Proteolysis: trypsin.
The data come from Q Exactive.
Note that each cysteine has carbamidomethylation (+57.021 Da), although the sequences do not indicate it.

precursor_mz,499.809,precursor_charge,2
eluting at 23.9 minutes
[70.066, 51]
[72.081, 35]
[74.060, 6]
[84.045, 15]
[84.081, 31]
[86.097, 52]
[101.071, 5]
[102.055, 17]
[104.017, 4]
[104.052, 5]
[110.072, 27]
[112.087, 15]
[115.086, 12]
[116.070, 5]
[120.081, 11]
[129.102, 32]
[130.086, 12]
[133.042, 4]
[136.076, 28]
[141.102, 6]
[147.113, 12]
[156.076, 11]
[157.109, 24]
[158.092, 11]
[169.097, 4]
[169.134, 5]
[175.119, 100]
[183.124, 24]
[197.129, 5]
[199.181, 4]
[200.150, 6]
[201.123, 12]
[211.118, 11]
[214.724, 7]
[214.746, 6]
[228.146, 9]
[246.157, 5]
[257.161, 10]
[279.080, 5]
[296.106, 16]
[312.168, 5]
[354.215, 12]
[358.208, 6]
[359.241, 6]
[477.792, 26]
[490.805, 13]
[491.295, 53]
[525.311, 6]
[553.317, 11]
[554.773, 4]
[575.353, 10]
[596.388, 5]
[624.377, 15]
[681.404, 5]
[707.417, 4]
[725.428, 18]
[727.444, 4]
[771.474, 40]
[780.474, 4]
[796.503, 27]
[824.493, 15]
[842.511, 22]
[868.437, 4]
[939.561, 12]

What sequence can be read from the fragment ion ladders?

Converting the precursor at m/z 499.809 (2+) to neutral mass gives 997.603 Da.

The y ladder begins at 19.018 (water plus a proton) and is read from the C-terminus:
y1 175.119: +156.101 = R
y? 575.353: +400.234 = unidentified residues
y? 771.474: +196.121 = a gap (could be P + V, in either order)
y? 842.511: +71.037 = A
The gap from the last y ion to the whole peptide (MH+) is 156.10, which corresponds to R

b ions in order from the N-terminus, measured from a proton (1.007):
b2 228.146: +227.139 = a gap (could be A + R, or L/I + N, or Q + V, in either order)
b? 525.311: +297.165 = unidentified residues
b? 624.377: +99.066 = V
b? 725.428: +101.051 = T
b? 824.493: +99.065 = V
From the last b ion up to MH+ less water: 156.11 = R

Joining the ladders at b 525.311 and y 575.353: 101.05 = T

From these steps alone: RA[196.121 Da]TVTVR.

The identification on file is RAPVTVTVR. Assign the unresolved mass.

PV accounts for the 196.121 gap (calc. 196.121).
Calculated mass 997.603 Da; observed 997.603 Da.

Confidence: confident
Explained peaks:
immonium P 70.066
immonium V 72.081
immonium T 74.060
immonium R-NH3 112.087
internal AP-CO 141.102
y1-H2O+ 157.109
y1-NH3+ 158.092
internal AP 169.097
internal PV-CO 169.134
y1+ 175.119
internal PV 197.129
a2+ 200.150
internal VT 201.123
b2-NH3+ 211.118
b2+ 228.146
y2-NH3+ 257.161
b7-H2O++ 354.215
y3-NH3+ 358.208
precursor-H2O++ 490.805
precursor-NH3++ 491.295
b5+ 525.311
y5+ 575.353
a6+ 596.388
b6+ 624.377
b7-H2O+ 707.417
b7+ 725.428
y7+ 771.474
a8+ 796.503
b8+ 824.493
y8+ 842.511